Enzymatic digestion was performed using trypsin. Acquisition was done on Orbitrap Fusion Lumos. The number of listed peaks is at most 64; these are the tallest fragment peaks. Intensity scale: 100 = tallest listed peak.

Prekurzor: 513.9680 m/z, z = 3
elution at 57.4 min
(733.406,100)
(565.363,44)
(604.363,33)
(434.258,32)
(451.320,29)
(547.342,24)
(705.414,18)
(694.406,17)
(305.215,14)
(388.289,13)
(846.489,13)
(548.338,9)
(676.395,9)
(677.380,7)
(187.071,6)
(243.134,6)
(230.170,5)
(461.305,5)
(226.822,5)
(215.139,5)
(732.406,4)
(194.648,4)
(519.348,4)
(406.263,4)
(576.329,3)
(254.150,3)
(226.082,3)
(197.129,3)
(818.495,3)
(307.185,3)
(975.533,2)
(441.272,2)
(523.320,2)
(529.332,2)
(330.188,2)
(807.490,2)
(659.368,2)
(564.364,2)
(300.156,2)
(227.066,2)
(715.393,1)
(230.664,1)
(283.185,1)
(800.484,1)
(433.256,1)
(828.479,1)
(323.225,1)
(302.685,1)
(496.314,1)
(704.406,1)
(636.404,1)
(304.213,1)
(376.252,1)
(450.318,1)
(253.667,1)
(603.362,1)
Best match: [TMTpro]-EIGELENK[TMTpro] 99%
Mods: a TMTpro tag on the N-terminus and a TMTpro tag on K8
Error: +1.3 ppm
Explained intensity: 83%
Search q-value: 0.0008
Precursor neutral mass: 1538.882 Da
Order not fixed by the main ion series: none
Interpreted peaks:
b4: 733.406
y2: 565.363
b3: 604.363
b1: 434.258
y1: 451.320
b2: 547.342
a4: 705.414
y3: 694.406
whole tag: 305.215
b5: 846.489
y2-NH3: 548.338
y3-H2O: 676.395
y3-NH3: 677.380
int GE: 187.071
int EL: 243.134
int EL-CO: 215.139
a2: 519.348
a1: 406.263
a5: 818.495
b6: 975.533
b2-H2O: 529.332
y4: 807.490
int IGE: 300.156
b4-H2O: 715.393
y2++: 283.185
b5-H2O: 828.479